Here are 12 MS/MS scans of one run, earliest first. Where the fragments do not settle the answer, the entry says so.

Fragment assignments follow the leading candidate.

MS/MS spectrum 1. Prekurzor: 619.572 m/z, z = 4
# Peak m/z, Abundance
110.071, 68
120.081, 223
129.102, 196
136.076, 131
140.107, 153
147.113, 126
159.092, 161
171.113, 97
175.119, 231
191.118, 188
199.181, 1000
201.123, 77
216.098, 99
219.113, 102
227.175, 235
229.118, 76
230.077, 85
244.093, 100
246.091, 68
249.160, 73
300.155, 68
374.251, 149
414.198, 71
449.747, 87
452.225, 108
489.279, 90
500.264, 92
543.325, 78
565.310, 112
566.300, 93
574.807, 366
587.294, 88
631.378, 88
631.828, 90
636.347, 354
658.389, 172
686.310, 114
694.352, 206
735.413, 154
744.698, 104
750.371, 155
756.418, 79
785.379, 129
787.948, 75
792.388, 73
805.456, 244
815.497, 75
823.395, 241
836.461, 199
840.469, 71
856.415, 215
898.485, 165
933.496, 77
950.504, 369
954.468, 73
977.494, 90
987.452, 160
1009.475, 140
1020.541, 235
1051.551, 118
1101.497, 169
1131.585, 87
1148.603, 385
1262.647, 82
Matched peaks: 175.12 (y1+ +R), 374.25 (y3+ +AK), 489.28 (y4+ +D), 636.35 (y5+ +F), 735.41 (y6+ +V), 836.46 (y7+ +T), 950.50 (y8+ +N), 1051.55 (y9+ +T), 1148.60 (y10+ +P), 574.81 (y10++), 1262.65 (y11+ +N), 631.83 (y11++), 750.37 (y21+++), 227.18 (b2+ +LI), 1131.59 (y10-NH3+), 199.18 (a2+), 171.11 (int(IG)), 201.12 (int(TV)), 216.10 (int(TN)), 244.09 (int(N[Deamidated]Q)), 246.09 (int(MN)), 414.20 (int(N[Deamidated]QVA)), 120.08 (Imm-F)
Peptide call: LIGDAAKN[Deamidated]QVAMNPTNTVFDAKR
P(correct): 80%
Other contenders: LIGDAAKNQ[Deamidated]VAMNPTNTVFDAKR - 10%; another sequence or form - 10%
Localization is not certain.
Organism: Homo sapiens; Observed mass: 2474.259 Da

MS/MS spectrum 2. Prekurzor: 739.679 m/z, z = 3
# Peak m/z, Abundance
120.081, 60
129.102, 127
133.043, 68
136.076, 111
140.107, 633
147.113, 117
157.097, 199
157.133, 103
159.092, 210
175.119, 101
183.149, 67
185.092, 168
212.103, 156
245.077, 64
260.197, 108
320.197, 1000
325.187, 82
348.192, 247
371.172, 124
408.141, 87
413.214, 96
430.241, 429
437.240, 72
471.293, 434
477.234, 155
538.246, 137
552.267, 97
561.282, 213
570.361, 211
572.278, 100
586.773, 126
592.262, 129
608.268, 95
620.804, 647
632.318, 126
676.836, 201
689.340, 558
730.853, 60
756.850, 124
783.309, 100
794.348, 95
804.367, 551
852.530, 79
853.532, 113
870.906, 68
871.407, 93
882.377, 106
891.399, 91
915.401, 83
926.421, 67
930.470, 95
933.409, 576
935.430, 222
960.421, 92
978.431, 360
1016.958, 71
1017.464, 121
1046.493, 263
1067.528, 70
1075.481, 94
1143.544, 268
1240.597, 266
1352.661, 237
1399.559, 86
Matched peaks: 147.11 (y1+ +K), 260.20 (y2+ +I), 471.29 (y4+ +PN), 570.36 (y5+ +V), 930.47 (y8+ +NMD), 1067.53 (y9+ +H), 1352.66 (y12+ +PST), 676.84 (y12++), 756.85 (y13++ +C[Carbamidomethyl]), 870.91 (y15++ +DI), 935.43 (y16++ +E), 1016.96 (y17++ +Y), 348.19 (b2+ +K[Propionyl]Y), 477.23 (b3+ +E), 592.26 (b4+ +D), 129.10 (y1-H2O+), 926.42 (y16-H2O++), 157.13 (a1+), 320.20 (a2+), 325.19 (int(PNI)), 371.17 (int(IC[Carbamidomethyl]P)), 408.14 (int(YED)), 133.04 (Imm-C(cam)), 136.08 (Imm-Y), 871.41 (y15++ isotope), 1017.46 (y17++ isotope)
Peptide call: K[Propionyl]YEDIC[Carbamidomethyl]PSTHNMDVPNIK
P(correct): 90%
Other contenders: none
Formula: C95H149N25O32S2; Monoisotopic mass: 2216.0242 Da; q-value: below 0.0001; Observed mass: 2216.015 Da; Stretches of unproven order: P7-T9, N11-D13, P15-N16

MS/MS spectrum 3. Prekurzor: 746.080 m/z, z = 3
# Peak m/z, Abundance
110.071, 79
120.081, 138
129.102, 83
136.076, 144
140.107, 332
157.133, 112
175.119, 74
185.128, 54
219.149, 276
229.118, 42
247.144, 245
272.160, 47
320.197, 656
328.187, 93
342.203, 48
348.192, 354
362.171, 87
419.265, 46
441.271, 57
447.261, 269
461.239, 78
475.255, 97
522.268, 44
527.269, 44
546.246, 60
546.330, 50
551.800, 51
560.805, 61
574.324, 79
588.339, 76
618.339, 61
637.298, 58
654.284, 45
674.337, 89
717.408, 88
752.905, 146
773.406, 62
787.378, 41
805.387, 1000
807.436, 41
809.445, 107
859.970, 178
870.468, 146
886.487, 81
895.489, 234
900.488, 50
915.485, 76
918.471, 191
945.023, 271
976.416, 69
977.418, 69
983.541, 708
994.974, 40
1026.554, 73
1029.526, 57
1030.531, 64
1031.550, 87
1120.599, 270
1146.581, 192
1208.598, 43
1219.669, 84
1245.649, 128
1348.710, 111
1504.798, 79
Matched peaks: 175.12 (y1+ +R), 527.27 (y4+ +HTN), 674.34 (y5+ +F), 773.41 (y6+ +V), 886.49 (y7+ +L), 983.54 (y8+ +P), 1120.60 (y9+ +H), 560.81 (y9++), 1219.67 (y10+ +V), 1348.71 (y11+ +E), 1504.80 (y13+ +GV), 752.91 (y13++), 809.45 (y14++ +L), 859.97 (y15++ +T), 895.49 (y16++ +A), 945.02 (y17++ +V), 1026.55 (y18++ +Y), 348.19 (b2+ +K[Propionyl]Y), 447.26 (b3+ +V), 1031.55 (b18++), 551.80 (y9-H2O++), 618.34 (b11-H2O++), 157.13 (a1+), 320.20 (a2+), 419.27 (a3+), 219.15 (int(VF-CO)), 229.12 (int(VE)), 247.14 (int(VF)), 272.16 (int(VAT)), 328.19 (int(VEV)), 110.07 (Imm-H), 120.08 (Imm-F), 136.08 (Imm-Y)
Peptide call: K[Propionyl]YVATLGVEVHPLVFHTNR
P(correct): 90%
Other contenders: none
Formula: C104H162N28O27; Monoisotopic mass: 2235.2164 Da; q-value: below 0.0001; Organism: Homo sapiens; Observed mass: 2235.218 Da; Stretches of unproven order: G7-V8, H16-N18

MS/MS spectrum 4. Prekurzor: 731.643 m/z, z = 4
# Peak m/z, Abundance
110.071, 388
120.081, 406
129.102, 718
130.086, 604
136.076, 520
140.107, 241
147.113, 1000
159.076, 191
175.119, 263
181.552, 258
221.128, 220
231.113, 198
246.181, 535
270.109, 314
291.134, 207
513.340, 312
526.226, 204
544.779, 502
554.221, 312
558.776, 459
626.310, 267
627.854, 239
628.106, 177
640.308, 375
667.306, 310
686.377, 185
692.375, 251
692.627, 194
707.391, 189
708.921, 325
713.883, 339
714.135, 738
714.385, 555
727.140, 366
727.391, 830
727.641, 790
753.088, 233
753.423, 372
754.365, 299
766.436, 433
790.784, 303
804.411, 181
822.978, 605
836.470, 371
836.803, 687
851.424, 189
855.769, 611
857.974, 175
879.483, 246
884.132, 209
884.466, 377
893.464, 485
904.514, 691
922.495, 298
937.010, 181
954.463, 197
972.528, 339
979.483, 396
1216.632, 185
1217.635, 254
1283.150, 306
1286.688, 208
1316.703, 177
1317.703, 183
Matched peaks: 147.11 (y1+ +K), 246.18 (y2+ +V), 513.34 (y5+ +PGL), 708.92 (y12++), 766.44 (y13++ +D), 822.98 (y14++ +I), 753.09 (y18+++), 790.78 (y19+++ +L), 836.47 (y20+++ +H), 879.48 (y21+++ +E), 922.50 (y22+++ +E), 713.88 (y23++++ +S), 159.08 (b2+ +AS), 554.22 (b5+ +EEH), 667.31 (b6+ +L), 851.42 (b7+ +K[Propionyl]), 979.48 (b8+ +Q), 558.78 (b9++ +H), 640.31 (b10++ +Y), 754.37 (b12++ +ID), 804.41 (b19+++), 1283.15 (b21++ +PG), 855.77 (b21+++), 893.46 (b22+++ +L), 129.10 (y1-H2O+), 130.09 (y1-NH3+), 270.11 (b3-H2O+), 526.23 (a5+), 727.14 (precursor-H2O++++), 727.39 (precursor-NH3++++), 110.07 (Imm-H), 120.08 (Imm-F), 136.08 (Imm-Y), 714.14 (y23++++ isotope), 714.39 (y23++++ 2nd isotope), 727.64 (precursor-NH3++++ isotope), 753.42 (y18+++ isotope), 836.80 (y20+++ isotope)
Peptide call: ASEEHLK[Propionyl]QHYIDLKDRPFFPGLVK
P(correct): 90%
Other contenders: none
Formula: C136H207N35O37; Monoisotopic mass: 2922.5392 Da; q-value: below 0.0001; Observed mass: 2922.543 Da; Stretches of unproven order: L13-F19, P20-G21

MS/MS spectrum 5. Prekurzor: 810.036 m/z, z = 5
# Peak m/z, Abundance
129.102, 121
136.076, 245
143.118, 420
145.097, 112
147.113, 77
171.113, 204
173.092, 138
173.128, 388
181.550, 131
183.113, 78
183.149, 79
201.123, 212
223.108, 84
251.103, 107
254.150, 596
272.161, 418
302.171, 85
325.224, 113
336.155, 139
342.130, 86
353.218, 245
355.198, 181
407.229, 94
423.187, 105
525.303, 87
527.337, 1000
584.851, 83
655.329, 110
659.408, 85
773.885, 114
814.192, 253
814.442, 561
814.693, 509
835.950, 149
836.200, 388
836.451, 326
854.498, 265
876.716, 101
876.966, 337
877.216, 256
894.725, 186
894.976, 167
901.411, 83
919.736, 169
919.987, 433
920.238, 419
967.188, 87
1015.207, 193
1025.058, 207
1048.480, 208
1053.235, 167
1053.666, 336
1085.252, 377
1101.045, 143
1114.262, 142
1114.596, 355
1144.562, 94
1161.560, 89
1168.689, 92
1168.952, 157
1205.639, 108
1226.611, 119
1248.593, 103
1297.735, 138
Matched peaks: 147.11 (y1+ +K), 145.10 (y3++ +AA), 659.41 (y6+ +KEI), 1053.67 (y9+ +PK[Propionyl]I), 527.34 (y9++), 1168.69 (y10+ +D), 584.85 (y10++), 1297.74 (y11+ +E), 854.50 (y15++), 1025.06 (y18++ +PED), 967.19 (y25+++), 1015.21 (y27+++ +GS), 1085.25 (y29+++ +PL), 1114.26 (y30+++ +S), 171.11 (b2+ +GI), 272.16 (b3+ +T), 129.10 (y1-H2O+), 201.12 (y2-NH3+), 254.15 (b3-H2O+), 353.22 (b4-H2O+), 525.30 (b6-H2O+), 143.12 (a2+), 173.09 (int(TA)), 223.11 (int(YS-CO)), 251.10 (int(YS)), 302.17 (int(TVT)), 336.16 (int(TAY)), 342.13 (int(PED)), 355.20 (int(KPE)), 423.19 (int(TAYS)), 655.33 (int(PSLLED)), 136.08 (Imm-Y), 1114.60 (y30+++ isotope)
Peptide call: GITVTAYSPLGSPDRPWAKPEDPSLLEDPK[Propionyl]IKEIAAK
P(correct): 35%
Other contenders: another sequence or form - 65%
Observed mass: 4045.144 Da

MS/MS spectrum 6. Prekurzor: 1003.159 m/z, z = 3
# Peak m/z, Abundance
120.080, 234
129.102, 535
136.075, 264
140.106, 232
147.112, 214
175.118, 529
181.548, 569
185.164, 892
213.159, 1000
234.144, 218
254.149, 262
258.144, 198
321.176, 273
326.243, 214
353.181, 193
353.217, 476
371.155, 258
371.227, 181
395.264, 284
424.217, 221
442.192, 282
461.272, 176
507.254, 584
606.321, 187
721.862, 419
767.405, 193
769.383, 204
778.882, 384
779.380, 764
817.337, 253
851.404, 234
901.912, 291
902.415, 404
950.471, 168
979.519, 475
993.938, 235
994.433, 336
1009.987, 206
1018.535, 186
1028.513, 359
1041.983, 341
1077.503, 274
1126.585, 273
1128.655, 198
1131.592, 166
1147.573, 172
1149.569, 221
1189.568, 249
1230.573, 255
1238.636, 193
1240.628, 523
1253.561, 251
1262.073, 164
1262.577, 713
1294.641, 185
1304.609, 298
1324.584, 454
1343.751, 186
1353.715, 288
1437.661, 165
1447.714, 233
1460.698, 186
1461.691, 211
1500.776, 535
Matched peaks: 147.11 (y1+ +K), 461.27 (y4+ +NSL), 1461.69 (y12+), 1077.50 (y18++), 1262.58 (y22++), 213.16 (b2+ +VI), 326.24 (b3+ +I), 129.10 (y1-H2O+), 1230.57 (y22-CH4SO++), 1253.56 (y22-H2O++), 395.26 (b4-H2O+), 185.16 (a2+), 371.16 (int(PSAD)), 442.19 (int(PSADA)), 120.08 (Imm-F), 136.08 (Imm-Y)
Peptide call: VIISAPSADAPMFVM[Oxidation]GVNHEK[Carboxymethyl]YDNSLK
P(correct): 25%
Other contenders: VIISAPSADAPM[Oxidation]FVMGVNHEK[Carboxymethyl]YDNSLK - 10%; another sequence or form - 65%
Localization is not certain.
Observed mass: 3006.455 Da

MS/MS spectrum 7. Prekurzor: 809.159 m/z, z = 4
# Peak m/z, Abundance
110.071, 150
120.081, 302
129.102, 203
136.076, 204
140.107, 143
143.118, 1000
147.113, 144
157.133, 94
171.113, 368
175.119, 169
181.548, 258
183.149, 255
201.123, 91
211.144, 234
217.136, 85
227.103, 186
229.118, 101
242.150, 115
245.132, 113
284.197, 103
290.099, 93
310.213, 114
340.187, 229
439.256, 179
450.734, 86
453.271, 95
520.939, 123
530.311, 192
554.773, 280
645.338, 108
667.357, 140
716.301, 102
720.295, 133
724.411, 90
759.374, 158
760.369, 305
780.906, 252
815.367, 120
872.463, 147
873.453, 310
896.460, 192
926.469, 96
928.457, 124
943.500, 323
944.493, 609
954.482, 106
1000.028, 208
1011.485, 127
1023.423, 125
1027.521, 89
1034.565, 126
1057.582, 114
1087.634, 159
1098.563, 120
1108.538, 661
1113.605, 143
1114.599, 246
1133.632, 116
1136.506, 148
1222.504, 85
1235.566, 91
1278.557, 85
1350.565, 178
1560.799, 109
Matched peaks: 175.12 (y1+ +R), 724.41 (y5+), 896.46 (y7+ +GD), 1011.49 (y8+ +D), 1108.54 (y9+ +P), 554.77 (y9++), 1560.80 (y13+), 780.91 (y13++), 520.94 (y13+++), 1000.03 (y17++), 1023.42 (b9+), 1136.51 (b10+ +I), 1235.57 (b11+ +V), 310.21 (int(IVP)), 340.19 (int(PEI)), 439.26 (int(PIVE)), 453.27 (int(PEIL)), 110.07 (Imm-H), 136.08 (Imm-Y)
Peptide call: YASIC[Carbamidomethyl]QQN[Deamidated]GIVPIVEPEILPDGDHDLK[Propionyl]R
P(correct): 35%
Other contenders: another sequence or form - 65%
Observed mass: 3232.607 Da

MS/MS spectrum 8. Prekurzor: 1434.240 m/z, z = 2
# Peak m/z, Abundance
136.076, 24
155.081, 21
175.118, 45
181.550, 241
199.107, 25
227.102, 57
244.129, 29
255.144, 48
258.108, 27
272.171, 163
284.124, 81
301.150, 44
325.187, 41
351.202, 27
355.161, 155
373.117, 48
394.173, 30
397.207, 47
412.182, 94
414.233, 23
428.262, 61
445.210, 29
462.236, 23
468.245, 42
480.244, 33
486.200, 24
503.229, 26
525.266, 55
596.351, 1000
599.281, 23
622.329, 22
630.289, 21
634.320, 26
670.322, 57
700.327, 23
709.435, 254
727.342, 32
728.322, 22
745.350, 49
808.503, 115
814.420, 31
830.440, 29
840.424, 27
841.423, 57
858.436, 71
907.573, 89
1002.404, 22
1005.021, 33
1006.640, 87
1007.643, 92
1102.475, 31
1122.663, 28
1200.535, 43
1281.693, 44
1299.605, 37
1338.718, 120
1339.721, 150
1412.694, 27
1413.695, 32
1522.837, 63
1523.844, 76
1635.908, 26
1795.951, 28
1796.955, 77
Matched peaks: 175.12 (y1+ +R), 272.17 (y2+ +P), 428.26 (y4+ +GV), 596.35 (y6+ +PA), 709.44 (y7+ +I), 808.50 (y8+ +V), 907.57 (y9+ +V), 1006.64 (y10+ +V), 1281.69 (y12+ +C[Carbamidomethyl]D), 1338.72 (y13+ +G), 1522.84 (y14+ +K[Propionyl]), 1795.95 (y16+ +C[Carbamidomethyl]L), 745.35 (b7+), 858.44 (b8+ +L), 255.14 (y2-NH3+), 599.28 (b6-H2O+), 727.34 (b7-H2O+), 728.32 (b7-NH3+), 840.42 (b8-H2O+), 830.44 (a8+), 155.08 (int(GP)), 199.11 (int(PE-CO)), 227.10 (int(PE)), 258.11 (int(EQ)), 284.12 (int(GPE)), 325.19 (int(PAGV)), 355.16 (int(PEQ)), 373.12 (int(PDC[Carbamidomethyl])), 397.21 (int(LGPE)), 412.18 (int(GPEQ)), 468.25 (int(PEQL)), 486.20 (int(LPDC[Carbamidomethyl])), 670.32 (int(PDC[Carbamidomethyl]LK[Propionyl])), 136.08 (Imm-Y), 841.42 (b8-H2O+ isotope), 1007.64 (y10+ isotope), 1339.72 (y13+ isotope), 1523.84 (y14+ isotope), 1796.96 (y16+ isotope)
Peptide call: GYLGPEQLPDC[Carbamidomethyl]LK[Propionyl]GC[Carbamidomethyl]DVVVIPAGVPR at M+2
P(correct): 90%
Other contenders: none
Formula: C127H205N33O38S2; Monoisotopic mass: 2864.4565 Da; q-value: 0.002; Organism: Homo sapiens; Observed mass: 2866.465 Da (M+2 peak); Stretches of unproven order: G1-Q7, P9-D10, C11-L12, C15-D16, P21-A22, G23-V24

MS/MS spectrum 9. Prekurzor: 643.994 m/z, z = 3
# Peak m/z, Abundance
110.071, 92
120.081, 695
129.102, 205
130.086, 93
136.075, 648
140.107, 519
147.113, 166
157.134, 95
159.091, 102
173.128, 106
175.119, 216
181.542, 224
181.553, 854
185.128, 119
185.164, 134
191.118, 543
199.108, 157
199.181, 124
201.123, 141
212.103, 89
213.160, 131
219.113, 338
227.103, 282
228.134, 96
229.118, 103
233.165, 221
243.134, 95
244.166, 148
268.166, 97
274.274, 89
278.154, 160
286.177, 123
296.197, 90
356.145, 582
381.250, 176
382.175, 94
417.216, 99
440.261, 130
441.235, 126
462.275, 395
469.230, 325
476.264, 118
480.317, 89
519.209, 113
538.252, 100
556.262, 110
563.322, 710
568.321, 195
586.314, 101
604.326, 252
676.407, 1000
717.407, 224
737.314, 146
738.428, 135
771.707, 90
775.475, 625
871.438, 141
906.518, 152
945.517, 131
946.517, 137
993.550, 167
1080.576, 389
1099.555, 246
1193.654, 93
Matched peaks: 147.11 (y1+ +K), 278.15 (y2+ +M), 462.28 (y3+ +K[Propionyl]), 563.32 (y4+ +T), 676.41 (y5+ +L), 775.48 (y6+ +V), 906.52 (y7+ +M), 993.55 (y8+ +S), 1080.58 (y9+ +S), 1193.65 (y10+ +I), 219.11 (b2+ +AF), 382.18 (b3+ +Y), 737.31 (b6+ +PEE), 129.10 (y1-H2O+), 130.09 (y1-NH3+), 191.12 (a2+), 173.13 (int(IS-CO)), 185.16 (int(VL-CO)), 199.11 (int(PE-CO)), 201.12 (int(IS)), 213.16 (int(VL)), 227.10 (int(PE)), 243.13 (int(EI)), 268.17 (int(TK[Propionyl]-H2O)), 286.18 (int(TK[Propionyl])), 356.15 (int(PEE)), 417.22 (int(TK[Propionyl]M)), 469.23 (int(PEEI)), 519.21 (int(YPEE)), 556.26 (int(PEEIS)), 120.08 (Imm-F), 136.08 (Imm-Y)
Peptide call: AFYPEEISSMVLTK[Propionyl]MK
P(correct): 90%
Other contenders: none
Formula: C88H140N18O26S2; Monoisotopic mass: 1928.9628 Da; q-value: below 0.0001; Organism: Homo sapiens; Observed mass: 1928.960 Da; Stretches of unproven order: A1-F2, P4-E6

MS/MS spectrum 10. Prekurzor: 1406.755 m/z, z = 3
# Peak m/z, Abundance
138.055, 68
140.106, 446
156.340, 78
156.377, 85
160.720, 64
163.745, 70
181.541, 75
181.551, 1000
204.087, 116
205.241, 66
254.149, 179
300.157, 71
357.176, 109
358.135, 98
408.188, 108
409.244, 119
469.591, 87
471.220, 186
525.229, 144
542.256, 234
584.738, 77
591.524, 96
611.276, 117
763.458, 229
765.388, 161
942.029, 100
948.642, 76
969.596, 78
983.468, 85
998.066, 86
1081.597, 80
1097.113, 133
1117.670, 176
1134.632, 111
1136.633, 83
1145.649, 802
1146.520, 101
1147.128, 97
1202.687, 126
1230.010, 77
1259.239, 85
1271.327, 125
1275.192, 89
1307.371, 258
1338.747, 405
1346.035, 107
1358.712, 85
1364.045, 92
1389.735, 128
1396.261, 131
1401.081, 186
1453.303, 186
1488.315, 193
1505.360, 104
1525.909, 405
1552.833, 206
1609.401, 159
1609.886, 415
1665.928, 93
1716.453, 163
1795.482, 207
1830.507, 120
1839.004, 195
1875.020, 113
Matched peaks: 409.24 (y3+ +VYK), 1525.91 (y12+), 763.46 (y12++), 998.07 (y16++), 1097.11 (y18++ +PT), 1145.65 (y19++ +P), 1338.75 (y22++ +C[Carbamidomethyl]IL), 1396.26 (y23++ +D), 1488.32 (y25++ +AL), 1552.83 (y26++ +E), 1665.93 (y28++ +LL), 1716.45 (y29++ +T), 1795.48 (y31++ +GT), 300.16 (b2+ +K[Propionyl]D), 357.18 (b3+ +G), 471.22 (b4+ +N), 542.26 (b5+ +A), 1136.63 (y19-H2O++), 525.23 (b5-NH3+), 611.28 (b6-H2O+), 983.47 (b10-H2O+), 1401.08 (precursor-NH3+++), 358.14 (int(DGNA))
Peptide call: K[Propionyl]DGNASGTTLLEALDC[Carbamidomethyl]ILPPTRPTDK[Propionyl]PLRLPLQDVYK
P(correct): 85%
Other contenders: another sequence or form - 15%
Formula: C187H309N49O59S; Monoisotopic mass: 4217.2406 Da; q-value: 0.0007; Observed mass: 4217.243 Da; Stretches of unproven order: K1-D2, G7-T8, A13-L14, C16-L18, P20-T21, R22-D25, K26-D34, V35-K37

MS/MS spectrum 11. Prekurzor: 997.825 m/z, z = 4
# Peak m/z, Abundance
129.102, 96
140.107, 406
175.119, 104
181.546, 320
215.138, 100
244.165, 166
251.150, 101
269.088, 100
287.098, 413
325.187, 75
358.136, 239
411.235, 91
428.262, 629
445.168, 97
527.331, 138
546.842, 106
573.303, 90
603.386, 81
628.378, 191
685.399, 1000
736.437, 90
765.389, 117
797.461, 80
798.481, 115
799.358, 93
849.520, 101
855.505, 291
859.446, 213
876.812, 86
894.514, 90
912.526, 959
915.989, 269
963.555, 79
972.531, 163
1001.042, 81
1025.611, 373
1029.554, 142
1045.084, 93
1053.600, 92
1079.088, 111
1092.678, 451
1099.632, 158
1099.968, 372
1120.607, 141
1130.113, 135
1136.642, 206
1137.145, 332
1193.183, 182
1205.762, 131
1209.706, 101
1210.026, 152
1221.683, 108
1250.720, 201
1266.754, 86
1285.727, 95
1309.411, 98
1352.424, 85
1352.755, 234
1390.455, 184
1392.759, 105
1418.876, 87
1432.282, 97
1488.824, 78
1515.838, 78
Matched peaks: 244.17 (y2+ +PK), 1092.68 (y10+), 546.84 (y10++), 1205.76 (y11+ +L), 603.39 (y11++), 1418.88 (y14+ +GGV), 963.56 (y36++++), 251.15 (b2+ +HL), 859.45 (b14++), 573.30 (b14+++), 915.99 (b15++ +L), 972.53 (b16++ +L), 1001.04 (b17++ +G), 1029.55 (b18++ +G), 1079.09 (b19++ +V), 1221.68 (b22++ +TIA), 1285.73 (b23++ +Q), 129.10 (y1-H2O+), 1120.61 (b20-H2O++), 1488.82 (b28-NH3++), 325.19 (int(LPN))
Peptide call: HLQLAVRNDEELNK[Carbamidomethyl]LLGGVTIAQGGVLPNIQAVLLPK
P(correct): 25%
Other contenders: HLQLAVRND[Carbamidomethyl]EELNKLLGGVTIAQGGVLPNIQAVLLPK - 5%; another sequence or form - 70%
Localization is not certain.
Observed mass: 3987.271 Da

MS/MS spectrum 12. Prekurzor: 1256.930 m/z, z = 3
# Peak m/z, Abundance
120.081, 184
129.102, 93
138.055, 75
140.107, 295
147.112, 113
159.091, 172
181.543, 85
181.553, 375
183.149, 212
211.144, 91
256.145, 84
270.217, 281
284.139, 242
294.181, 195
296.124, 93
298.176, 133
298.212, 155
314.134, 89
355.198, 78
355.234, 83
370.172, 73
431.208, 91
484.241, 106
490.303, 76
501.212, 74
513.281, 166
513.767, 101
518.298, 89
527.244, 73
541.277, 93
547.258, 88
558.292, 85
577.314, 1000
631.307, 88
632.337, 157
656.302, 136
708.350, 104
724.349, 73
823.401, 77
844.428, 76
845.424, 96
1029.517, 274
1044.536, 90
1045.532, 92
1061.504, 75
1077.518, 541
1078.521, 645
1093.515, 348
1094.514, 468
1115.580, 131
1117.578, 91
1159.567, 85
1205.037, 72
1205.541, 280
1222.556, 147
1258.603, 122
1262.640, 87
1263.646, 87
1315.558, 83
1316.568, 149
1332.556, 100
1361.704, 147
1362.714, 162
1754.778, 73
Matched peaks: 147.11 (y1+ +K), 294.18 (y2+ +F), 577.31 (y4+ +PW), 724.35 (y5+ +M[Oxidation]), 1093.52 (y9+), 547.26 (y9++), 1222.56 (y10+ +E), 1045.53 (b9+), 1263.65 (b11+ +AF), 1362.71 (b12+ +V), 129.10 (y1-H2O+), 1029.52 (y9-CH4SO+), 1205.54 (y10-NH3+), 296.12 (int(PDT-H2O)), 298.18 (int(PIS)), 314.13 (int(PDT)), 355.20 (int(PISG)), 370.17 (int(PSAN)), 431.21 (int(PWF)), 484.24 (int(PDTVA)), 541.28 (int(PISGW)), 631.31 (int(PDTVAF)), 120.08 (Imm-F), 159.09 (Imm-W), 1094.51 (y9+ isotope)
Peptide call: K[Carbamidomethyl]IGYNPDTVAFVPISGWNGDNMLEPSANM[Oxidation]PWFK
P(correct): 20%
Other contenders: KIGYNPD[Carbamidomethyl]TVAFVPISGWNGDNMLEPSANM[Oxidation]PWFK - 20%; another sequence or form - 60%
Localization is not certain.
Observed mass: 3767.768 Da

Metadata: The study covers Escherichia coli and Homo sapiens. The proteins had been digested by trypsin. MS/MS on Orbitrap Eclipse, fragmentation by HCD.